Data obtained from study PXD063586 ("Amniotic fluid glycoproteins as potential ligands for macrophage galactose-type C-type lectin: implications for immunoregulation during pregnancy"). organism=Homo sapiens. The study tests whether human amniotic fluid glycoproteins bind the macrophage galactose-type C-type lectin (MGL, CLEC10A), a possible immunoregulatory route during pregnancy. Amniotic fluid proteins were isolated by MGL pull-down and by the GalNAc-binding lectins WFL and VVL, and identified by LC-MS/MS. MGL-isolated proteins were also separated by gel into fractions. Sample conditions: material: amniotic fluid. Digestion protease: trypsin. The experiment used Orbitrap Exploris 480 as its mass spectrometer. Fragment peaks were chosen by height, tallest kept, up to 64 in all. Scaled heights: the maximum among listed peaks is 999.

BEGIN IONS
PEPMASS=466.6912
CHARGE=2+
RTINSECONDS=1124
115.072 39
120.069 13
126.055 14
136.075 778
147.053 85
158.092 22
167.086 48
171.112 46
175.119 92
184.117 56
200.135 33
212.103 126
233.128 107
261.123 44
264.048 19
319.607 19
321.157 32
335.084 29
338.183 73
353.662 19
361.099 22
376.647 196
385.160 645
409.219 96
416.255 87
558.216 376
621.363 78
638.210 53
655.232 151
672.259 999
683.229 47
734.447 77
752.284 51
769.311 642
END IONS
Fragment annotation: y1 175.119, y2 338.183, y3 409.219, y4 558.216, y5 672.259, y6 769.311, y6^2 385.160, b2 261.123, y1-NH3 158.092, y2-NH3 321.157, y5-NH3 655.232, y6-NH3 752.284, y6-NH3^2 376.647, a2 233.128, internal PN 212.103, internal NC(+45.99) 264.048, internal NC(+45.99)A 335.084, internal PNC(+45.99) 361.099, imm(Y) 136.075
Potential peptides:
- YPNC(+45.99)AYR (99%)
Mods: methylthio (MMTS) blocking on C4; Calculated monoisotopic mass: 931.3680 Da; Precursor error: -0.2 ppm; Matched intensity: 86%; Backbone bonds with an ion: 6 of 6; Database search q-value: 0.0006; From protein: Ribonuclease pancreatic (RNASE1, P07998); Residues: 120-126; Protein's organism: Homo sapiens; Stretches of unproven order: none